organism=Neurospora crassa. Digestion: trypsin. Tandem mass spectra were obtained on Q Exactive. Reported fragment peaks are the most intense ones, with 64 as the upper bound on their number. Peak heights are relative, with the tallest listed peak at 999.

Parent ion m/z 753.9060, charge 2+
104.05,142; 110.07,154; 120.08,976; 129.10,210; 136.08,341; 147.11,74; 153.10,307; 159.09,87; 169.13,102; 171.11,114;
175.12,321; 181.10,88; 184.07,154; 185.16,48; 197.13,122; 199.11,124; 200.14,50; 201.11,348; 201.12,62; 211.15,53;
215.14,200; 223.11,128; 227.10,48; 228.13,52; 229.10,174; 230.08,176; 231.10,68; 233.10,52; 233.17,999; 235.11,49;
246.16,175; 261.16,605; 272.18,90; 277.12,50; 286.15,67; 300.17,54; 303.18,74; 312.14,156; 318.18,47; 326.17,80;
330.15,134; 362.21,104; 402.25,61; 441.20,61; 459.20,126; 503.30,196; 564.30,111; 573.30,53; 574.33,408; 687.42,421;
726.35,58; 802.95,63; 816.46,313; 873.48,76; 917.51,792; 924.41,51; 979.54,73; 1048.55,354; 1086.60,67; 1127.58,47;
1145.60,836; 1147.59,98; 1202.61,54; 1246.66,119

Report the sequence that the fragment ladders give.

The precursor m/z of 753.9060 at charge 2+ translates to a neutral mass of 1505.797 Da.

Starting from water plus a proton (19.018), the y series reads from the C-terminus:
y1 175.12: +156.10 = R
y2 303.18: +128.06 = Q
y3 402.25: +99.07 = V
y4 503.30: +101.05 = T
y5 574.33: +71.03 = A
y6 687.42: +113.09 = L/I
y7 816.46: +129.04 = E
y8 917.51: +101.05 = T
y9 1048.55: +131.04 = M
y10 1145.60: +97.05 = P
y11 1246.66: +101.06 = T
End of the y ladder to MH+: 260.14 = a mass that would fit F + L/I

b series, N-terminal residue first, counted from a proton (1.007):
b2 261.16: +260.15 = a mass that would fit F + L/I
b3 362.21: +101.05 = T

Reading, N- to C-terminus: <gap 260.15>TPMTELATVQR (unresolved stretches are given as masses). Mass does not tell L from I, so L stands for either.

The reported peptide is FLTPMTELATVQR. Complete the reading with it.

FL weighs 260.152, for the gap of 260.15.
The whole peptide comes to 1505.791 Da, against 1505.797 measured.

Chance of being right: 99%
Explained peaks: 104.05 imm(M); 120.08 imm(F); 171.11 internal TP-CO; 175.12 y1; 181.10 internal TP-H2O; 197.13 internal LT-H2O; 199.11 internal TP; 200.14 internal VQ-CO; 201.11 internal PM-CO; 201.12 internal TV; 215.14 internal LT; 228.13 internal VQ; 229.10 internal PM; 231.10 internal TE; 233.10 internal MT; 233.17 a2; 261.16 b2; 286.15 y2-NH3; 303.18 y2; 312.14 internal TPM-H2O; 330.15 internal TPM; 362.21 b3; 402.25 y3; 459.20 internal PMTE; 503.30 y4; 564.30 y10-H2O(2+); 573.30 y10(2+); 574.33 y5; 687.42 y6; 816.46 y7; 917.51 y8; 1048.55 y9; 1145.60 y10; 1246.66 y11